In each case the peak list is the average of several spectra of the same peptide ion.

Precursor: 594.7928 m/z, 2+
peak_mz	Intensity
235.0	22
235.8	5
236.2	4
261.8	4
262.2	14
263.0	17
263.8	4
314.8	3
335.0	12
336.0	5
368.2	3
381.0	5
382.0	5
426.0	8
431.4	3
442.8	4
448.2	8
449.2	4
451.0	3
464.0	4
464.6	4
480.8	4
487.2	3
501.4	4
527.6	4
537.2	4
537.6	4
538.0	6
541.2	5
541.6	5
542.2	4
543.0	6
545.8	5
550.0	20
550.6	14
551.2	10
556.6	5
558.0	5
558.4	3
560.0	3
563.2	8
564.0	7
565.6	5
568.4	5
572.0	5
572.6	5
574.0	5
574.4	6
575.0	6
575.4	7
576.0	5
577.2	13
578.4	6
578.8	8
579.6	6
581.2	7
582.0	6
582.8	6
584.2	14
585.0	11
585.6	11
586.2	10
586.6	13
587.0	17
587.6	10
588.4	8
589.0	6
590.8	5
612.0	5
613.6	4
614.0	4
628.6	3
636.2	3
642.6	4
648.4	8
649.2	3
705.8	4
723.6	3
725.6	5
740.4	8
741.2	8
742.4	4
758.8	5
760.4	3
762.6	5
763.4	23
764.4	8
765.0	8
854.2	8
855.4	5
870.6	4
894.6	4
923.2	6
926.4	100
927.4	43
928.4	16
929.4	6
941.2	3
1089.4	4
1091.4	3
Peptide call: VYYDAELSTK, 99%
Modifications: none; Elemental formula: C54H81N11O19
Peak annotations: {"a2": 235.0, "b2": 263.0, "y3": 335.0, "b3": 426.0, "y4": 448.2, "b4": 541.2, "y5": 577.2, "a5": 584.2, "parent-H2O++": 585.6, "y6": 648.4, "y7": 763.4, "y7 13C": 764.4, "b7": 854.2, "y8": 926.4, "y8 13C": 927.4, "b8": 941.2, "y9": 1089.4}

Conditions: Origin (species): Danio rerio. The method of fragmentation was CID. Low-resolution MS/MS; allow 0.5 m/z on fragment masses.